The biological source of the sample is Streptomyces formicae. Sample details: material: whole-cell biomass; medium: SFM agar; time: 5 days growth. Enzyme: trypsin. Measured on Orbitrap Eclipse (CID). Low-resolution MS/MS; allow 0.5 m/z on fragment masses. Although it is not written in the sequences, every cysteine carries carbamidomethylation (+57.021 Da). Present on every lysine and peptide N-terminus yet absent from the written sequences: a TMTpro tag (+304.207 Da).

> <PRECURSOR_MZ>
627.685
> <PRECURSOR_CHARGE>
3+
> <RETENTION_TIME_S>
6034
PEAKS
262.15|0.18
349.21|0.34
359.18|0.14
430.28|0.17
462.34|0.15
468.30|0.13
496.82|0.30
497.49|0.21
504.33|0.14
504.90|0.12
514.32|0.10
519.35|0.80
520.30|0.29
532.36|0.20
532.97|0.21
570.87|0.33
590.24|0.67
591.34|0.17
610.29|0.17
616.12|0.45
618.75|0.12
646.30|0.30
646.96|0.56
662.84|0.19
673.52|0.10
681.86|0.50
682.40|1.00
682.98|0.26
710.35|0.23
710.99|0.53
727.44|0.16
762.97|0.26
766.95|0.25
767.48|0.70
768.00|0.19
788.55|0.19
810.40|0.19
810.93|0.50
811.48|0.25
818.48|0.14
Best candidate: AILADFGADIAGLSSR 99%
Formula: C77[13C]7H138N20[15N]2O26
Calculated monoisotopic mass: 1880.0328 Da
Share of listed intensity explained: 41%
Source protein: Erythropoiesis-stimulating protein (KY5_0477c, A0A291Q1X6)
Residues: 31-46
Protein's organism: Streptomyces formicae
Observed mass: 1880.033 Da
Order not shown by the fragments: A1-A4, F6-A8, D9-I10, S15-R16
Annotation:
262.15 → y2
349.21 → y3
462.34 → y4
519.35 → y5
520.30 → y5 isotope
532.36 → b8(2+)
590.24 → y6 or b9(2+)
646.30 → b10(2+)
673.52 → b4
681.86 → b11(2+)
710.35 → b12(2+)
766.95 → b13(2+)
788.55 → b5
810.93 → b14(2+)
818.48 → y8